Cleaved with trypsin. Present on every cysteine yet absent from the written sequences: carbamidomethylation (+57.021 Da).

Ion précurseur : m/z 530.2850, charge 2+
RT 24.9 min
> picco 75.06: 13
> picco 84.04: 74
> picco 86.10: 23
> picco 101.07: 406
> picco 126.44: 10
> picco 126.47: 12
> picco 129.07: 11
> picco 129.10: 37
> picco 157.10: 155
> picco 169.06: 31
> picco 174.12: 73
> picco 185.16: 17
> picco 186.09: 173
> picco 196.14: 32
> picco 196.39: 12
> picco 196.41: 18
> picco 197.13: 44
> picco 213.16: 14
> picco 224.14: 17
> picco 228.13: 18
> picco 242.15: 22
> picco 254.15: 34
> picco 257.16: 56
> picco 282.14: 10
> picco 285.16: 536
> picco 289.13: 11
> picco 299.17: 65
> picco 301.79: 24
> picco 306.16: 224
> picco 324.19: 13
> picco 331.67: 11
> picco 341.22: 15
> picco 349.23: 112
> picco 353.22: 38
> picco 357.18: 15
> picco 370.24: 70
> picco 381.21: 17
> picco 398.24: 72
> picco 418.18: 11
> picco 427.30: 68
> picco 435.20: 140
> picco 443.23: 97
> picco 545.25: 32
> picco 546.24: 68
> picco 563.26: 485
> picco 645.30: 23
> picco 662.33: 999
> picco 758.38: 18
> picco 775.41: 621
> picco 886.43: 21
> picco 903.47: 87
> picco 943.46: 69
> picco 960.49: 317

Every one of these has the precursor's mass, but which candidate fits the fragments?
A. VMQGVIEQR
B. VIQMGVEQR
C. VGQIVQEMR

The answer is C, VGQIVQEMR.

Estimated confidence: 0.99
Identified fragments: 306.16 -> y2, 435.20 -> y3, 563.26 -> y4, 662.33 -> y5, 331.67 -> y5++, 775.41 -> y6, 903.47 -> y7, 960.49 -> y8, 157.10 -> b2, 285.16 -> b3, 398.24 -> b4, 289.13 -> y2-NH3, 418.18 -> y3-NH3, 545.25 -> y4-H2O, 546.24 -> y4-NH3, 645.30 -> y5-NH3, 758.38 -> y6-NH3, 443.23 -> y7-H2O++, 381.21 -> b4-NH3, 129.10 -> a2, 257.16 -> a3, 370.24 -> a4, 185.16 -> internal-IV-CO, 186.09 -> internal-GQ, 213.16 -> internal-IV, 228.13 -> internal-VQ, 242.15 -> internal-QI, 299.17 -> internal-GQI, 341.22 -> internal-QIV, 357.18 -> internal-VQE, 84.04 -> E-H2O immonium, 86.10 -> L/I immonium, 101.07 -> Q immonium